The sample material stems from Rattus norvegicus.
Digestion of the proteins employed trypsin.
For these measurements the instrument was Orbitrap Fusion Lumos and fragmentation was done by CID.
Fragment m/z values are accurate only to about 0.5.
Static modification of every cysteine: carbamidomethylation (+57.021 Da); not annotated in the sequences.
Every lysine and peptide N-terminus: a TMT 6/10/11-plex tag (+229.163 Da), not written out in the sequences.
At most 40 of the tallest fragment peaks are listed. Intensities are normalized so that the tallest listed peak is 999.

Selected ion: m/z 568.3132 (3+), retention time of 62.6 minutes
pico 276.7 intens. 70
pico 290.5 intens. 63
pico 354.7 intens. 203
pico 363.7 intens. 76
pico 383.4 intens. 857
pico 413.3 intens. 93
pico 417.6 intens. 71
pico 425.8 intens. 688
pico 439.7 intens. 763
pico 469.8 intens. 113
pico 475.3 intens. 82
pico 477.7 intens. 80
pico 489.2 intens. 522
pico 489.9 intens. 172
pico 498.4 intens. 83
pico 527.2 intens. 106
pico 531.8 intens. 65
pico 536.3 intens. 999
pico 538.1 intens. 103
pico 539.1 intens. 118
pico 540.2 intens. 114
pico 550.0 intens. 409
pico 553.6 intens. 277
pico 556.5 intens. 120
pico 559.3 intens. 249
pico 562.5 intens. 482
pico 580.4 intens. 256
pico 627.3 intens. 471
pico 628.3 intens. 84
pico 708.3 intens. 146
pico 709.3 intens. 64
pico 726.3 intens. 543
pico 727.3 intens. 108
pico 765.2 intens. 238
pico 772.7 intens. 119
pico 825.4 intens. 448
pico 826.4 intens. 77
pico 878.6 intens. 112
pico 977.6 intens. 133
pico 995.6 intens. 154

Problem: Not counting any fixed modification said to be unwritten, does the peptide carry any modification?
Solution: The answer is no.

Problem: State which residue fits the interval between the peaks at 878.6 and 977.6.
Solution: Observed 99.0, residue mass 99.1, matched to valine (V).

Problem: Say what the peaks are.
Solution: y5 at 540.2, y6 at 627.3, y7 at 726.3, y7^2+ at 363.7, y8 at 825.4, y8^2+ at 413.3, y9^2+ at 469.8, y10 at 995.6, y10^2+ at 498.4, b3 at 580.4, b3^2+ at 290.5, b5^2+ at 383.4, b6 at 878.6, b6^2+ at 439.7, b7 at 977.6, b7^2+ at 489.2, b8^2+ at 539.1, b4^2+ or y7-H2O^2+ at 354.7, b5 or b13^2+ at 765.2, y6 M+1 at 628.3, y7 M+1 at 727.3, y8 M+1 at 826.4

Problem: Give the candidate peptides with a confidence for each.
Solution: HNVQGIVVSNHGGR, near certain